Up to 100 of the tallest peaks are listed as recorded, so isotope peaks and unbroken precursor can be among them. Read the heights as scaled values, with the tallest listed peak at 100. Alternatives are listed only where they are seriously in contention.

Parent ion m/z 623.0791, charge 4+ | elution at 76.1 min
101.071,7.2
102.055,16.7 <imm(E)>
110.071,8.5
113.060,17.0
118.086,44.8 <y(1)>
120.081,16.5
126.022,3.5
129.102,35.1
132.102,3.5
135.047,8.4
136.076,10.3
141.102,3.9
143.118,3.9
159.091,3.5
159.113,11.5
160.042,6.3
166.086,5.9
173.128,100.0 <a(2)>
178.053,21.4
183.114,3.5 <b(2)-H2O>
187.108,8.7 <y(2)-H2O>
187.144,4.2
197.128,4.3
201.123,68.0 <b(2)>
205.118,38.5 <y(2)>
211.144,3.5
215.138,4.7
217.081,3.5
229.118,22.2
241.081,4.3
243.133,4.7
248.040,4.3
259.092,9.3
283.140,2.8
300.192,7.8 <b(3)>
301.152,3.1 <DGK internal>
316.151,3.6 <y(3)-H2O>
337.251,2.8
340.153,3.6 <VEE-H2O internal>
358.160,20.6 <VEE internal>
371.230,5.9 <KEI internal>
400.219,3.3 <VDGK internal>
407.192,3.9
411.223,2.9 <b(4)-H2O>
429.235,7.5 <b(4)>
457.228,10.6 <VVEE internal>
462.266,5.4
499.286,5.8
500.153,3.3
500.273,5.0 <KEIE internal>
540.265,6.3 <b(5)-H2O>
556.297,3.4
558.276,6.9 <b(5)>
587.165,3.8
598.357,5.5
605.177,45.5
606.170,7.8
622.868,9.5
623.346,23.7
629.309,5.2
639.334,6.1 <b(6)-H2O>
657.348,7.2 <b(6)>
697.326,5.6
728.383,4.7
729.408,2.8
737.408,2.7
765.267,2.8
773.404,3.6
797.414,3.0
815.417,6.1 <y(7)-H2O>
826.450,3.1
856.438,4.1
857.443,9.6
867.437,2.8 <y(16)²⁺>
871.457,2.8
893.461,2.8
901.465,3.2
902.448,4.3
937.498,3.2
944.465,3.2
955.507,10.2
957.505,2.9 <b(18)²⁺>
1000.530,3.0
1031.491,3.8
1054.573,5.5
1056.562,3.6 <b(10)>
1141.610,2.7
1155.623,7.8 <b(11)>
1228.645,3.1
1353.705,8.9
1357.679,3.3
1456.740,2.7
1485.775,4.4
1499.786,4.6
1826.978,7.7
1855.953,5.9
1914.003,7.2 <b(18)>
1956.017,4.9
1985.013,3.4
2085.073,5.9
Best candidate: TVVEEVVDGKVVSSEVKEIEESV [0.99]
Molecular formula: C107H181N25O42
Mass error: +3.1 ppm
Cleavages seen: 11 of 22
Taxon: Mus musculus
Measured neutral mass: 2488.287 Da
Order not shown by the fragments: T1-V2, D8-K10, V12-E18, I19-E21

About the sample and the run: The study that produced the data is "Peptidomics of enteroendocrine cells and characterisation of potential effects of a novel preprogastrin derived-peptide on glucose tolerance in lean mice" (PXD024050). Sampled organism(s): Mus musculus. Data were acquired on peptides that had not been treated with a protease. The experiment used Q Exactive as its mass spectrometer.